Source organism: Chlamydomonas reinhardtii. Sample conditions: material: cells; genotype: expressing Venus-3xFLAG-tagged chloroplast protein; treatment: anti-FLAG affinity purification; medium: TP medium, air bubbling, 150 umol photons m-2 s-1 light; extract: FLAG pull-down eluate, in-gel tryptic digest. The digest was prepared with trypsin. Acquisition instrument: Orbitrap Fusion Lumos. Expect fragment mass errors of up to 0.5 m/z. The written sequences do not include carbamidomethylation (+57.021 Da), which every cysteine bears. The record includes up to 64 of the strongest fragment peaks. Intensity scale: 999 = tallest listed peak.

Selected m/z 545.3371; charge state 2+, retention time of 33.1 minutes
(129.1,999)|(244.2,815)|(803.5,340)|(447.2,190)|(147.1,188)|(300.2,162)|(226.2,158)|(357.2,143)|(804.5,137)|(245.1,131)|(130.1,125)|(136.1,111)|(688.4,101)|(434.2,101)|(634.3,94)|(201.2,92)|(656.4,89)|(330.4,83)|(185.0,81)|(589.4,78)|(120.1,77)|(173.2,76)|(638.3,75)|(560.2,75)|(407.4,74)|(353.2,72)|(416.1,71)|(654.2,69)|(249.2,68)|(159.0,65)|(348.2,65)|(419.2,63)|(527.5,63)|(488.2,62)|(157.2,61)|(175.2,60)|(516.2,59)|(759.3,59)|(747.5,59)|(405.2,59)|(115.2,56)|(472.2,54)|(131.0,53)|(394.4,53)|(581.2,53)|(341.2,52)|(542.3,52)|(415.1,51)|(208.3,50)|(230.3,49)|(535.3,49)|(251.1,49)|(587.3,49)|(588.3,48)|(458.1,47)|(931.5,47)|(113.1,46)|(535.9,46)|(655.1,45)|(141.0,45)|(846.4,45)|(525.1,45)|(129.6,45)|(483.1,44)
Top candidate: GTKFTVVLPK (0.99)
Mods: none
Elemental formula: C52H88N12O13
Calculated mass: 1088.6594 Da
Precursor error: +0.2 ppm
Intensity explained: 53%
Measured neutral mass: 1088.660 Da
Order not fixed by the main ion series: G1-T2
Fragment annotation:
(129.1,999) "y1-H2O"|(244.2,815) "y2"|(803.5,340) "y7"|(447.2,190) "none"|(147.1,188) "y1"|(300.2,162) "none"|(226.2,158) "y2-H2O"|(357.2,143) "y3"|(804.5,137) "y7 isotope"|(245.1,131) "none"|(130.1,125) "none"|(136.1,111) "none"|(688.4,101) "none"|(434.2,101) "b4"|(634.3,94) "b6"|(201.2,92) "none"|(656.4,89) "y6"|(330.4,83) "none"|(185.0,81) "none"|(589.4,78) "none"|(120.1,77) "immonium F"|(173.2,76) "none"|(638.3,75) "y6-H2O"|(560.2,75) "none"|(407.4,74) "none"|(353.2,72) "none"|(416.1,71) "b4-H2O"|(654.2,69) "none"|(249.2,68) "none"|(159.0,65) "b2"|(348.2,65) "none"|(419.2,63) "none"|(527.5,63) "none"|(488.2,62) "none"|(157.2,61) "none"|(175.2,60) "none"|(516.2,59) "none"|(759.3,59) "none"|(747.5,59) "none"|(405.2,59) "none"|(115.2,56) "none"|(472.2,54) "none"|(131.0,53) "none"|(394.4,53) "none"|(581.2,53) "none"|(341.2,52) "none"|(542.3,52) "none"|(415.1,51) "none"|(208.3,50) "none"|(230.3,49) "none"|(535.3,49) "b5"|(251.1,49) "none"|(587.3,49) "none"|(588.3,48) "none"|(458.1,47) "none"|(931.5,47) "y8"|(113.1,46) "none"|(535.9,46) "none"|(655.1,45) "none"|(141.0,45) "b2-H2O"|(846.4,45) "b8"|(525.1,45) "none"|(129.6,45) "none"|(483.1,44) "none"